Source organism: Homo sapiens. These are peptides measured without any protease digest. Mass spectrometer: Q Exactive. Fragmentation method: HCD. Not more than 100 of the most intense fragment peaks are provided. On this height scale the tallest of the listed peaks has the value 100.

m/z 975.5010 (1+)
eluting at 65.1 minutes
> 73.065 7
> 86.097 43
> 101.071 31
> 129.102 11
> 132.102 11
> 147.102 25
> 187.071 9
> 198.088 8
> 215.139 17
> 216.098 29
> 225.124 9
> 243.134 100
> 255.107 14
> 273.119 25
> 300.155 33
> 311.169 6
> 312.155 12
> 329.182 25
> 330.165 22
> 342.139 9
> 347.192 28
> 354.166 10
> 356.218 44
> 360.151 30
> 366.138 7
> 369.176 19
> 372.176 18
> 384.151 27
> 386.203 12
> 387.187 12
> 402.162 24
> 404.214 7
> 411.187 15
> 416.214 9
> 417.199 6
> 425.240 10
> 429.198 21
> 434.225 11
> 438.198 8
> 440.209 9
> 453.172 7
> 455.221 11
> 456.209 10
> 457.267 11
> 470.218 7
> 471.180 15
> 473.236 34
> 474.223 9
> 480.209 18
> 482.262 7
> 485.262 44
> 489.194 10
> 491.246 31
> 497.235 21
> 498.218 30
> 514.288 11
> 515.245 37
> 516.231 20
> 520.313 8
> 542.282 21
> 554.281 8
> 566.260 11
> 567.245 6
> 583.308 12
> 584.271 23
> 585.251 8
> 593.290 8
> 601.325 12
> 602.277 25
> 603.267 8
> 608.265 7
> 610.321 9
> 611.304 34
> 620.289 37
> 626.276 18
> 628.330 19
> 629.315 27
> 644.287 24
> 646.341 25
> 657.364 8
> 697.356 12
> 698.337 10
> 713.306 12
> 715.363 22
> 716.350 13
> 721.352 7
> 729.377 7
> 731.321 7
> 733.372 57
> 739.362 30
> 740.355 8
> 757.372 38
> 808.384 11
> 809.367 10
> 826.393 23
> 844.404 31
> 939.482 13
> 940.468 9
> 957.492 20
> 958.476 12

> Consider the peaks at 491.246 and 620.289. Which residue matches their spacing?
gap=129.043; residue=glutamate (E); residue mass=129.043

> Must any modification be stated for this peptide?
No, none to report.

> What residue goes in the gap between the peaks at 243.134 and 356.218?
The gap comes to 113.084. The residue that fits is leucine or isoleucine (L/I), residue mass 113.084.

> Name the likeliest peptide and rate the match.
IELEGSQSL - 0.99

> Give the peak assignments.
imm(L/I) 86.097; imm(Q) 101.071; y1 132.102; internal-EG 187.071; internal-SQ-H2O 198.088; a2 215.139; internal-SQ 216.098; b2 243.134; internal-GSQ-H2O 255.107; internal-GSQ 273.119; internal-LEG 300.155; y3-H2O 329.182; y3 347.192; internal-ELE-H2O 354.166; b3 356.218; internal-GSQS 360.151; internal-ELE 372.176; internal-LEGS 387.187; internal-EGSQ 402.162; y4-H2O 416.214; y4-NH3 417.199; internal-ELEG 429.198; y4 434.225; a4 457.267; y5-H2O 473.236; y5-NH3 474.223; b4 485.262; y5 491.246; a5 514.288; b5 542.282; y6-H2O 602.277; y6-NH3 603.267; b6-H2O 611.304; y6 620.289; b6 629.315; y7-H2O 715.363; y7-NH3 716.350; a7 729.377; y7 733.372; b7-H2O 739.362; b7 757.372; b8-H2O 826.393; b8 844.404; p-H2O 957.492; p-NH3 958.476

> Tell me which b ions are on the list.
b2, b3, b4, b5, b6, b7 and b8.

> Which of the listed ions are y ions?
y1, y3, y4, y5, y6 and y7.

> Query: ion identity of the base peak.
You are looking at b2 at m/z 243.134, which corresponds to the first 2 residues (IE), charge 1+.